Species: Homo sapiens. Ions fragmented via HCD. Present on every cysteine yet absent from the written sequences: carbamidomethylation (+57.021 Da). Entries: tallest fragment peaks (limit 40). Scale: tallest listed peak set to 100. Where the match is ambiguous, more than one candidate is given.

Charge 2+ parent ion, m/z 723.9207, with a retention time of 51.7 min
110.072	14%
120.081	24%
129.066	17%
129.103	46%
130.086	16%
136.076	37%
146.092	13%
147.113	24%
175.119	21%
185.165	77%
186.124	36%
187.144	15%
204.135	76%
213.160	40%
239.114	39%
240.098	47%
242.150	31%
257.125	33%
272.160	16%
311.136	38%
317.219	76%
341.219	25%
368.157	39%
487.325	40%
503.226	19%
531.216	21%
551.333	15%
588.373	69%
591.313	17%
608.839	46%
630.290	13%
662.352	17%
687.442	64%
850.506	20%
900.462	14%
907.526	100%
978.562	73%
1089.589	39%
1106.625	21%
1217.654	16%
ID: VLQQAGYVTGIIGK (99%)
Mods: none
Molecular formula: C66H111N17O19
Calculated monoisotopic mass: 1445.8242 Da
Matched intensity: 74%
Matched peaks:
907.526 → y9+
185.165 → a2+
204.135 → y2+
317.219 → y3+
978.562 → y10+
588.373 → y6+
687.442 → y7+
608.839 → y12-H2O++
129.103 → y1-H2O+
487.325 → y5+
213.160 → b2+
1089.589 → y11-NH3+
136.076 → Y immonium
186.124 → y2-H2O+
257.125 → int QQ
242.150 → int LQ
341.219 → b3+
147.113 → y1+
1106.625 → y11+
850.506 → y8+
129.066 → int AG
1217.654 → y12-NH3+
130.086 → y1-NH3+
272.160 → int TGI